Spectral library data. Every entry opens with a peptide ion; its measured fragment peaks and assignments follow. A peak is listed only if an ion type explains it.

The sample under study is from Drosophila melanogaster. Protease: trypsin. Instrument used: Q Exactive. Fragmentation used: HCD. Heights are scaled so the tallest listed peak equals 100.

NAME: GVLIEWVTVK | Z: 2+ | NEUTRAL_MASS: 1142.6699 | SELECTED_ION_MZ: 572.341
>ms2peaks
(102.06 12) imm E
(129.10 100) a2
(130.09 17) y1-NH3
(147.11 31) y1
(157.10 27) b2
(159.09 24) imm W
(246.18 9) y2
(270.18 28) b3
(347.23 25) y3
(429.21 8) int(IEW)
(446.30 9) y4
(632.37 16) y5
(761.42 38) y6
(874.51 21) y7
(987.59 9) y8
END
Reliability: firm

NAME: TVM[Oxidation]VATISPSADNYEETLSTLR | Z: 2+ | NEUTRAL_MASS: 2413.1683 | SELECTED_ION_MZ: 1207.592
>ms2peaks
(173.13 11) a2
(175.12 15) y1
(201.12 18) b2
(219.12 27) int(VM[Oxidation]-CO)
(247.11 47) int(VM[Oxidation])
(284.16 8) b3-CH4SO
(288.20 6) y2
(318.15 36) int(M[Oxidation]VA)
(330.15 14) b3-H2O
(346.18 9) int(VM[Oxidation]V)
(348.16 91) b3
(389.25 6) y3
(417.22 7) int(VM[Oxidation]VA)
(429.22 13) b4-H2O
(447.23 35) b4
(454.27 10) b5-CH4SO
(476.28 15) y4
(490.27 6) a5
(500.25 19) b5-H2O
(518.26 21) b5
(555.31 8) b6-CH4SO
(589.37 7) y5
(601.30 47) b6-H2O
(619.31 12) b6
(690.42 15) y6
(714.39 17) b7-H2O
(801.42 7) b8-H2O
(819.45 13) y7
(948.50 9) y8
(1111.56 5) y9
(1225.61 30) y10
(1340.64 9) y11
(1411.67 6) y12
(1498.71 9) y13
(1578.74 6) y14-NH3
(1595.76 94) y14
(1664.78 7) y15-H2O
(1665.78 8) y15-H2O 13C
(1682.79 100) y15
(1795.87 17) y16
(1896.93 18) y17
(1967.97 7) y18
END
Reliability: firm

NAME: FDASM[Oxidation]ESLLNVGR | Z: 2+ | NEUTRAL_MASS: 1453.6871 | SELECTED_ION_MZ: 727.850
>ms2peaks
(120.08 100) imm F
(159.08 9) int(AS)
(175.12 34) y1
(183.11 12) int(SL-H2O)
(189.09 10) int(ES-CO)
(200.14 9) int(LN-CO)
(201.12 9) int(SL)
(217.08 19) int(ES)
(228.13 15) int(LN)
(232.14 48) y2
(235.07 12) int(SM[Oxidation])
(235.11 31) a2
(263.10 88) b2
(277.09 10) int(M[Oxidation]E)
(331.21 22) y3
(334.14 15) b3
(364.12 12) int(SM[Oxidation]E)
(445.25 49) y4
(558.34 46) y5
(671.42 30) y6
(758.46 66) y7
(869.49 12) y8-H2O
(887.50 63) y8
(970.54 26) y9-CH4SO
(1034.54 12) y9
(1057.57 29) y10-CH4SO
(1121.57 12) y10
(1128.60 16) y11-CH4SO
END
Reliability: firm